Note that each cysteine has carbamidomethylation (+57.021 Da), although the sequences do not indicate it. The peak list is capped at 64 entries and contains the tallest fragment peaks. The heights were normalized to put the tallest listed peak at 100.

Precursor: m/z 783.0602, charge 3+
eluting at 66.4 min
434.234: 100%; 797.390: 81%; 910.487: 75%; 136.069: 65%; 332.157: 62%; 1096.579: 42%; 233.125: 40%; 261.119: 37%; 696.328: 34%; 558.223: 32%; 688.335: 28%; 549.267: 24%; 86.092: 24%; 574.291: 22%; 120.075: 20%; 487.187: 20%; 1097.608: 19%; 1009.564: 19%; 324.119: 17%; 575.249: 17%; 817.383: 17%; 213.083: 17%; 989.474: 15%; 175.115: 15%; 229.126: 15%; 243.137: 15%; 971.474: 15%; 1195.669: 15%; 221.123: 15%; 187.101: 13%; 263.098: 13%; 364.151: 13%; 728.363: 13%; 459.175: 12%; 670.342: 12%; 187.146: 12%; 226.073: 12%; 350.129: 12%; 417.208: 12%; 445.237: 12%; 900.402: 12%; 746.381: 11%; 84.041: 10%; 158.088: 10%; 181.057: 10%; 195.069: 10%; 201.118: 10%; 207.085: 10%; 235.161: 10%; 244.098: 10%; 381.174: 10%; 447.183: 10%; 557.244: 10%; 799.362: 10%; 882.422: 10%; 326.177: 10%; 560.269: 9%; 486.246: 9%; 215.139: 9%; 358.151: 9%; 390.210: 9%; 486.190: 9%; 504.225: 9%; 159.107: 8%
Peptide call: QDPYALETAYVSVITFDSTAR - very high
Modified residues: none
Molecular formula: C105H159N25O36
Precursor mass error: +8.9 ppm
Intensity explained: 59%
Bond coverage: 15 of 20
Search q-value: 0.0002
Neutral mass: 2346.159 Da
Fragment ions: 158.088 y_1-NH3 | 175.115 y_1 | 187.146 internal-IT-CO | 215.139 internal-IT | 226.073 b_2-H2O | 229.126 y_2-NH3 | 243.137 internal-LE | 244.098 b_2 | 324.119 b_3-NH3 | 364.151 internal-TFD | 417.208 y_4-NH3 | 434.234 y_4 | 486.190 b_4-H2O | 487.187 b_4-NH3 | 504.225 b_4 | 549.267 y_5 | 557.244 b_5-H2O | 558.223 b_5-NH3 | 574.291 internal-PYALE | 575.249 b_5 | 670.342 b_6-H2O | 688.335 b_6 | 696.328 y_6 | 797.390 y_7 | 799.362 b_7-H2O | 817.383 b_7 | 900.402 b_8-H2O | 910.487 y_8 | 971.474 b_9-H2O | 989.474 b_9 | 1009.564 y_9 | 1096.579 y_10 | 1195.669 y_11

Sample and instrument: Phosphoproteomic-style LC-MS/MS runs of what is probably Klebsiella pneumoniae, with peptides enriched by hydroxy acid-modified metal oxide chromatography (HAMMOC). Runs include enriched samples, a precipitate fraction and a magA-labelled sample set, each in duplicate. The digest was prepared with trypsin.